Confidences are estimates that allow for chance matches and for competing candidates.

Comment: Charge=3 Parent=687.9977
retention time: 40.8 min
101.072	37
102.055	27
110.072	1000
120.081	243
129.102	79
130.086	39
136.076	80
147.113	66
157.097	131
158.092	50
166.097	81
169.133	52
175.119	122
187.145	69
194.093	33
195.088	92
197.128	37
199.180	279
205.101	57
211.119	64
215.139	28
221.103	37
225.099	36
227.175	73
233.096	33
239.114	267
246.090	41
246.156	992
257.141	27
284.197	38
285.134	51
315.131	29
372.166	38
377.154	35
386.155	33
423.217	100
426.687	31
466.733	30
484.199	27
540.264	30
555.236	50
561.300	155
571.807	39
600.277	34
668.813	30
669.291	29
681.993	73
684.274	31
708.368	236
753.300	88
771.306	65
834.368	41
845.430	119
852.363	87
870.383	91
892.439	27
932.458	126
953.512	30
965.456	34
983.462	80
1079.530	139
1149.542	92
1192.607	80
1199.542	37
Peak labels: 175.119 [y1 +R], 246.156 [y2 +A], 561.300 [y5 +TVD], 708.368 [y6 +F], 845.430 [y7 +H], 423.217 [y7²⁺], 932.458 [y8 +S], 466.733 [y8²⁺], 1079.530 [y9 +F], 540.264 [y9²⁺], 1192.607 [y10 +I], 239.114 [b2 +HT], 484.199 [b4 +MN], 555.236 [b5 +A], 684.274 [b6 +E], 771.306 [b7 +S], 386.155 [b7²⁺], 870.383 [b8 +V], 983.462 [b9 +I], 158.092 [y1-NH3], 221.103 [b2-H2O], 753.300 [b7-H2O], 377.154 [b7-H2O²⁺], 852.363 [b8-H2O], 426.687 [b8-H2O²⁺], 965.456 [b9-H2O], 1199.542 [b11-H2O], 600.277 [b11-H2O²⁺], 668.813 [b12-H2O²⁺], 211.119 [a2], 681.993 [parent-H2O³⁺], 205.101 [TM-CO internal], 225.099 [SH internal], 233.096 [TM internal], 246.090 [MN internal], 257.141 [HF-CO internal], 285.134 [HF internal], 315.131 [NAE internal], 372.166 [FSH internal], 102.055 [immonium E], 110.072 [immonium H], 120.081 [immonium F]
Rank 1: HTMNAESVIFSHFTVDAR [99%]
Chemical formula: C90H136N26O28S
Monoisotopic mass: 2060.9738 Da
Error: -1.2 ppm
Bonds covered: 13 of 17

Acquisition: Species sampled: Salmo salar. Sample conditions: material: blood serum. Protease: trypsin. Data were collected with HCD fragmentation on Q Exactive.